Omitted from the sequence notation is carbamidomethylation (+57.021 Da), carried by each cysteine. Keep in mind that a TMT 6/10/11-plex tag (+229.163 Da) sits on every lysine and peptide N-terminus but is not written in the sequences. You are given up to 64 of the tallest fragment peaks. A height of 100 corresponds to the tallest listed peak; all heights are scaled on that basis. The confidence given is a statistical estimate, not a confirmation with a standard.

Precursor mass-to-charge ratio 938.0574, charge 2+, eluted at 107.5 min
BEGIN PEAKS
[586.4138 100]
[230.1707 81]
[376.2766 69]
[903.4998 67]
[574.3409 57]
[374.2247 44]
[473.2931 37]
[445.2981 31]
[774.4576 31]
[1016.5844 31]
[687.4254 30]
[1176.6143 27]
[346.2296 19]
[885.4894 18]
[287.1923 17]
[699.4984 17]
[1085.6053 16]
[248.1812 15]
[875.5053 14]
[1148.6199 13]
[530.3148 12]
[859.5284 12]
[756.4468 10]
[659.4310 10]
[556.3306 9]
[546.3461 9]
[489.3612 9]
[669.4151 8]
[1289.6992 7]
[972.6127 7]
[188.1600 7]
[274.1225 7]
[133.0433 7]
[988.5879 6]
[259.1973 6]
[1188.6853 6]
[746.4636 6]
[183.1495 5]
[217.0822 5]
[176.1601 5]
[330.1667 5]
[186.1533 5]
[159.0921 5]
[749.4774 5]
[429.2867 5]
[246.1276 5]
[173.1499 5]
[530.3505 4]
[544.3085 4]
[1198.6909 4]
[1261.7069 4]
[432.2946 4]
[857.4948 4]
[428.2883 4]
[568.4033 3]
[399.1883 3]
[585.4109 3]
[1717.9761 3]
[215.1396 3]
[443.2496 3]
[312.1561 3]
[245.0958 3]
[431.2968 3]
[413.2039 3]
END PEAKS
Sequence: GSVTLSEICLPLK [0.99]
Chemical formula: C78[13C]8H149N17[15N]2O24S | Calculated mass: 1874.0953 Da | Error: +2.7 ppm | Bond coverage: 12 of 12 | Protein match: Anillin (Anln, Q8K298) | Position in protein: 799-811 | Protein's organism: Mus musculus | Precursor neutral mass: 1874.100 Da
Matched peaks:
BEGIN PEAKS
[586.4138 100] [y3]
[230.1707 81] [tag ion]
[376.2766 69] [y1]
[903.4998 67] [b7]
[574.3409 57] [b4]
[374.2247 44] [b2]
[473.2931 37] [b3]
[445.2981 31] [a3]
[774.4576 31] [b6]
[1016.5844 31] [b8]
[687.4254 30] [b5]
[1176.6143 27] [b9]
[346.2296 19] [a2]
[885.4894 18] [b7-H2O]
[287.1923 17] [b1]
[699.4984 17] [y4]
[1085.6053 16] [?]
[248.1812 15] [?]
[875.5053 14] [a7]
[1148.6199 13] [a9]
[530.3148 12] [?]
[859.5284 12] [y5]
[756.4468 10] [b6-H2O]
[659.4310 10] [a5]
[556.3306 9] [b4-H2O]
[546.3461 9] [a4]
[489.3612 9] [y2]
[669.4151 8] [b5-H2O]
[1289.6992 7] [b10]
[972.6127 7] [y6]
[188.1600 7] [?]
[274.1225 7] [int(IC)]
[133.0433 7] [imm(C(cam))]
[988.5879 6] [a8]
[259.1973 6] [a1]
[1188.6853 6] [y8]
[746.4636 6] [a6]
[183.1495 5] [?]
[217.0822 5] [int(SE)]
[176.1601 5] [?]
[330.1667 5] [int(LSE)]
[186.1533 5] [?]
[159.0921 5] [?]
[749.4774 5] [?]
[429.2867 5] [?]
[246.1276 5] [int(IC-CO)]
[173.1499 5] [?]
[530.3505 4] [?]
[544.3085 4] [?]
[1198.6909 4] [?]
[1261.7069 4] [a10]
[432.2946 4] [?]
[857.4948 4] [?]
[428.2883 4] [?]
[568.4033 3] [y3-H2O]
[399.1883 3] [?]
[585.4109 3] [?]
[1717.9761 3] [?]
[215.1396 3] [int(TL)]
[443.2496 3] [int(LSEI)]
[312.1561 3] [int(LSE-H2O)]
[245.0958 3] [?]
[431.2968 3] [?]
[413.2039 3] [?]
END PEAKS

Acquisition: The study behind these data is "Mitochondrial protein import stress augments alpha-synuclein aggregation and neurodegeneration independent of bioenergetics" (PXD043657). Sampled organism(s): Mus musculus. The protein sample was treated with trypsin for digestion. The spectra were recorded on Orbitrap Fusion Lumos.